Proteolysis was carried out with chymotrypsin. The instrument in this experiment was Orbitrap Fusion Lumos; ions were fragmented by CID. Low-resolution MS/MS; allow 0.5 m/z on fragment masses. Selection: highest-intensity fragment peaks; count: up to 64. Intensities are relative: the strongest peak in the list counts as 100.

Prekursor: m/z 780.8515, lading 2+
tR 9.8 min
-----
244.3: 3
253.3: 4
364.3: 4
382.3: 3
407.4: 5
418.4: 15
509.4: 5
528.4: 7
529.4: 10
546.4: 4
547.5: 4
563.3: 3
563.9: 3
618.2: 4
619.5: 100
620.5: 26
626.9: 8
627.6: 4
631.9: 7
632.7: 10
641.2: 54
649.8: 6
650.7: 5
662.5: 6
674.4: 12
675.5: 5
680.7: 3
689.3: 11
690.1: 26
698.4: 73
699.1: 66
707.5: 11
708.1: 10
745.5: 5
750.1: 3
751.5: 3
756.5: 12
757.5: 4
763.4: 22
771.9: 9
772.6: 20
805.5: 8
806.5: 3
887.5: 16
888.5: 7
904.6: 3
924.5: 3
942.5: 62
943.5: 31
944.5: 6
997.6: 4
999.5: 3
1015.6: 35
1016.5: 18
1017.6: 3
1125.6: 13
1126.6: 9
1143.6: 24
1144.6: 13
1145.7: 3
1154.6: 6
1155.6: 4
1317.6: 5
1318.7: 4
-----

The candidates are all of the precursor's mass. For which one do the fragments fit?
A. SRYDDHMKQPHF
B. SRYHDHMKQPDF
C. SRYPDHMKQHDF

The answer is C. How many b and y ions match? 7 for A, 9 for B and 17 for C.

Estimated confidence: firm, 99%
Annotated peaks: 418.4 = y(3), 546.4 = y(4), 674.4 = y(5), 805.5 = y(6), 942.5 = y(7), 1154.6 = y(9), 1317.6 = y(10), 244.3 = b(2), 407.4 = b(3), 619.5 = b(5), 756.5 = b(6), 887.5 = b(7), 1015.6 = b(8), 1143.6 = b(9), 641.2 = b(10)++, 698.4 = b(11)++, 528.4 = y(4)-H2O, 924.5 = y(7)-H2O, 997.6 = b(8)-H2O, 1125.6 = b(9)-H2O, 529.4 = y(8)++ or y(4)-NH3, 771.9 = prec-H2O++, 620.5 = b(5) iso1, 675.5 = y(5) iso1, 757.5 = b(6) iso1, 806.5 = y(6) iso1, 888.5 = b(7) iso1, 943.5 = y(7) iso1, 1016.5 = b(8) iso1, 1144.6 = b(9) iso1, 1155.6 = y(9) iso1, 1318.7 = y(10) iso1